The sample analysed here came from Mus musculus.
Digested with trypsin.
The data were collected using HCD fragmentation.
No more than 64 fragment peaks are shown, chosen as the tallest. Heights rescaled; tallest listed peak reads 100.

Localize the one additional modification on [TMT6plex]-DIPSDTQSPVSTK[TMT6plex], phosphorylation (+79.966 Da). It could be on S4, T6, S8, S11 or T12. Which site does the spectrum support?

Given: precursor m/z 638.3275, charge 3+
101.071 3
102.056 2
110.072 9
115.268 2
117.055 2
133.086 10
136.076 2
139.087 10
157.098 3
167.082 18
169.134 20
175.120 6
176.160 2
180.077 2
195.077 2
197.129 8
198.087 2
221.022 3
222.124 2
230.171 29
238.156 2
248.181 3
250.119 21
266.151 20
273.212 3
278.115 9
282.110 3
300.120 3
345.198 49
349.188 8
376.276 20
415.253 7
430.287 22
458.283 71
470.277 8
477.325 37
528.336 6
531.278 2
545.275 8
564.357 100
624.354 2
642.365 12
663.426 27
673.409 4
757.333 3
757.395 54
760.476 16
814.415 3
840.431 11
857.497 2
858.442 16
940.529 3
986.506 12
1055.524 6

Position of the modification: S8. Written out: [TMT6plex]-DIPSDTQS[Phospho]PVSTK[TMT6plex]. ion(s): b6 at 858.442 and b7 at 986.506 | fits: S8 | does not fit: T6. S8 accounts for y3 at 564.357, y4 at 663.426 and y5 at 760.476, which S11 cannot do. For b4 at 642.365, b5 at 757.395 and b6 at 858.442, S8 gives a match and placement on S4 gives none.

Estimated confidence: confident
Marked peaks:
564.357  y3
458.283  b2
757.395  b5
345.198  b1
477.325  y2
230.171  intact tag
663.426  y4
430.287  a2
169.134  internal PV-28
376.276  y1
760.476  y5
858.442  b6
642.365  b4
986.506  b7
840.431  b6-18
197.129  internal PV
415.253  y6-98^2
101.071  Imm-Q
300.120  internal PSD
282.110  internal PSD-18
624.354  b4-18